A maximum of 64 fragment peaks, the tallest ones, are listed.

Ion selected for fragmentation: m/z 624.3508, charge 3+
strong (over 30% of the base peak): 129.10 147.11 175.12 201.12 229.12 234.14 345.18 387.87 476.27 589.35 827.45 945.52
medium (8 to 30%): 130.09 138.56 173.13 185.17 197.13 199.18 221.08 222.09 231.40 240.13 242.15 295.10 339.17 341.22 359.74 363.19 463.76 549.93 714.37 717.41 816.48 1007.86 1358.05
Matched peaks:
129.10: y1-H2O
130.09: y1-NH3
147.11: y1
201.12: a2
229.12: b2
234.14: y2
242.15: internal-QL
341.22: internal-VQL
345.18: y3-H2O
363.19: y3
463.76: b8++
476.27: y4
589.35: y5
714.37: b6
717.41: y6
816.48: y7
827.45: b7
945.52: y8
Matches:
1. LDDKELLVEVQLIESK [firm]
Monoisotopic mass: 1870.0299 Da | Error: +0.4 ppm | Intensity explained: 65% | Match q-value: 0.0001 | Source protein: PCI domain-containing protein (TRIADDRAFT_59787, B3S6F5) | Location: 160-175 | Neutral mass: 1870.031 Da | Order not shown by the fragments: L1-D2, D3-L6

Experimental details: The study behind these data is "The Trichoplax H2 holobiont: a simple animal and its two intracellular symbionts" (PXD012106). The analysed material came from Trichoplax sp. H2. Sample conditions: material: whole animals. Proteins were subjected to digestion with trypsin. Measured on Q Exactive (HCD).